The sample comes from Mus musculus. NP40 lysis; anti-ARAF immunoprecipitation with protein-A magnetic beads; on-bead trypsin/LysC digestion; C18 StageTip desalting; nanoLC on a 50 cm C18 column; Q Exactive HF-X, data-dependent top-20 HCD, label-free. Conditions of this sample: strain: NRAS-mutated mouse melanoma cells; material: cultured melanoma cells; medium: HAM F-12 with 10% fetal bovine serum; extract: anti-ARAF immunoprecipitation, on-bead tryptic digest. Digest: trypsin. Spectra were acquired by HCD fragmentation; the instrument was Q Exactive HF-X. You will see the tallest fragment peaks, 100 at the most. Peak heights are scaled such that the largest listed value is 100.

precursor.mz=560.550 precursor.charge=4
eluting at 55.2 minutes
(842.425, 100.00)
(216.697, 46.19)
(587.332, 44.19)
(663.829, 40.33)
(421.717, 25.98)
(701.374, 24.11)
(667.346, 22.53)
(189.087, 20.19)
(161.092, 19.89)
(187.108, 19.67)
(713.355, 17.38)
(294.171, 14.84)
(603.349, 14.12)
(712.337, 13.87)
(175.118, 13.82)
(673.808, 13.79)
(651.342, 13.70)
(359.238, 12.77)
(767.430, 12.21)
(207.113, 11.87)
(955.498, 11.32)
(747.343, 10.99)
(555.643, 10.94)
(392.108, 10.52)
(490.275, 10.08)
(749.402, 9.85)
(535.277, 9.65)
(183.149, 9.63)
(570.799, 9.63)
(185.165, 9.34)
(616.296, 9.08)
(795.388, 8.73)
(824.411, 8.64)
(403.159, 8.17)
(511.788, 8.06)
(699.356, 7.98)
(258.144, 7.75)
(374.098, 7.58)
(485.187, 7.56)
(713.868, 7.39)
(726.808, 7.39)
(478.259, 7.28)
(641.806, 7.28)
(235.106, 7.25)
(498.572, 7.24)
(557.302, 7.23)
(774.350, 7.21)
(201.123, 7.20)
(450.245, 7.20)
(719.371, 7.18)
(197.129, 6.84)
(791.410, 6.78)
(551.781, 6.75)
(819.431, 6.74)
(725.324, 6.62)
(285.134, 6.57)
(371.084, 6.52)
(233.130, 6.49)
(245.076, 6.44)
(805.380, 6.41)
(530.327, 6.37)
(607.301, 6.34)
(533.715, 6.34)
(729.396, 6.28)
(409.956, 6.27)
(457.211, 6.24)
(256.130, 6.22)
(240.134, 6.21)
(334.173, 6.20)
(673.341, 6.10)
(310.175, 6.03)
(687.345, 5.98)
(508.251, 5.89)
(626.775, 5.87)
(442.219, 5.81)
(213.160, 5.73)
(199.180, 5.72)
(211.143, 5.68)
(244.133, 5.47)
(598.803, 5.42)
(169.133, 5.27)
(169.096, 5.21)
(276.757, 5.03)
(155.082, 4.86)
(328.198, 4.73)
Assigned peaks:
* 175.118 = y1
* 240.134 = b2-H2O
* 244.133 = b5^2
* 258.144 = b2
* 294.171 = y5^2
* 359.238 = y3
* 490.275 = y4
* 535.277 = b10^2
* 570.799 = b11^2
* 587.332 = y5
* 663.829 = b13^2
* 701.374 = y6
* 713.355 = b14^2
Leading candidate: KEAGTKEEPVAADVINPMALR (prob. 99%)
PTMs: none
Chemical formula: C96H163N27O32S
Calculated monoisotopic mass: 2238.1678 Da
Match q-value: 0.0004
From protein: U4/U6.U5 tri-snRNP-associated protein 1 (Sart1, Q9Z315)
Protein positions: 142-162
Taxon: Mus musculus
Neutral mass: 2238.171 Da